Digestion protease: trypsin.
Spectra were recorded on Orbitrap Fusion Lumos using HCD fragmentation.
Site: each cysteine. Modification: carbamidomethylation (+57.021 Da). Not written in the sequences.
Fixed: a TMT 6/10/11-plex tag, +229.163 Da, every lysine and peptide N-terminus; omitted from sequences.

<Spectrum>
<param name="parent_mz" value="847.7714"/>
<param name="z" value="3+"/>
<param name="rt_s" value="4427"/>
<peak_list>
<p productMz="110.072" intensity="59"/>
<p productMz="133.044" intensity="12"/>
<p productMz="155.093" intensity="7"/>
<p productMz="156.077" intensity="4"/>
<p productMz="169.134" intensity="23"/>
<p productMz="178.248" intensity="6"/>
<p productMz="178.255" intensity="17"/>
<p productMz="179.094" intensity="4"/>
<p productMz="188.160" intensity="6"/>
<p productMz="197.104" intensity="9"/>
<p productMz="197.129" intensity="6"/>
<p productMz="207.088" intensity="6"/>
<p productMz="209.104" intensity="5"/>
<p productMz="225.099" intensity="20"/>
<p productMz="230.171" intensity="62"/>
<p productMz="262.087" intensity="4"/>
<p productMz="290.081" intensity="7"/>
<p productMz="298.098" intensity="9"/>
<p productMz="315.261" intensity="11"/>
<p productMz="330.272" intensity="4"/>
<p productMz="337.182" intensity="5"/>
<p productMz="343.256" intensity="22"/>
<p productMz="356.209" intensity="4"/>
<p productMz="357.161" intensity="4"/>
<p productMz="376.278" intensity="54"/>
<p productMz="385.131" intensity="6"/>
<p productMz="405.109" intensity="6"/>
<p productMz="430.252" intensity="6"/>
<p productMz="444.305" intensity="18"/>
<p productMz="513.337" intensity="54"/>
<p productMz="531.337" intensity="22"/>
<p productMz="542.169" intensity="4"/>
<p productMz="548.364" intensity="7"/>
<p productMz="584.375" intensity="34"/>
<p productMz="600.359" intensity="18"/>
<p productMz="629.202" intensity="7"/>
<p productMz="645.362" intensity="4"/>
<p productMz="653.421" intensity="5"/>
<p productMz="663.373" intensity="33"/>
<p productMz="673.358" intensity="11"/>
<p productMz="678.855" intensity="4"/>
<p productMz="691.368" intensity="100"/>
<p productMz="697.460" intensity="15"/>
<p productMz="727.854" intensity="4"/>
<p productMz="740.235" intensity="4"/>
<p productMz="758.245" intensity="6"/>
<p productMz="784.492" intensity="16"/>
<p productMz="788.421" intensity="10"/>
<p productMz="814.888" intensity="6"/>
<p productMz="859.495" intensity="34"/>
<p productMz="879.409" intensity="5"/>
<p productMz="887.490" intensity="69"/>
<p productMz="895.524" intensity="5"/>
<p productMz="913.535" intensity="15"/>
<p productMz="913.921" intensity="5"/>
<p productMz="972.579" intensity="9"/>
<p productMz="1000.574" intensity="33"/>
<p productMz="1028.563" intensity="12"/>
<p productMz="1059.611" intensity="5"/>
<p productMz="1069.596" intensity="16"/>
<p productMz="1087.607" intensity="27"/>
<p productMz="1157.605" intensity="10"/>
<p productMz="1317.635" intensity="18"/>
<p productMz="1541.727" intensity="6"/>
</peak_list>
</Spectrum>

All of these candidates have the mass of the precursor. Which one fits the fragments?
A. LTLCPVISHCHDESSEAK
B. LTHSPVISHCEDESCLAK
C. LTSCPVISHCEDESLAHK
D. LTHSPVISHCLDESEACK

Answer: C (LTSCPVISHCEDESLAHK).

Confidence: 0.99
Matched peaks: 691.368 is b4 | 887.490 is b6 | 230.171 is cleaved tag | 110.072 is immonium H | 513.337 is y2 | 376.278 is y1 | 584.375 is y3 | 859.495 is a6 | 663.373 is a4 | 1000.574 is b7 | 1087.607 is b8 | 169.134 is internal-PV-CO | 343.256 is b1 | 531.337 is b3 | 225.099 is internal-SH | 444.305 is b2 | 1317.635 is y9 | 784.492 is y5 | 1069.596 is b8-H2O | 697.460 is y4 | 913.535 is y6 | 1028.563 is y7 | 133.044 is immonium C(cam) | 673.358 is b4-H2O | 315.261 is a1 | 788.421 is b5 | 1157.605 is y8 | 298.098 is internal-HC | 197.104 is internal-SH-CO | 972.579 is a7 | 290.081 is internal-CE | 385.131 is internal-SHC | 197.129 is internal-PV | 405.109 is internal-CED | 1541.727 is y11 | 207.088 is internal-SH-H2O | 814.888 is b12++ | 895.524 is y6-H2O | 1059.611 is a8 | 209.104 is internal-AH | 913.921 is b14-H2O++ | 879.409 is b13++ | 542.169 is internal-HCED | 727.854 is y10++ | 357.161 is internal-CPV | 262.087 is internal-CE-CO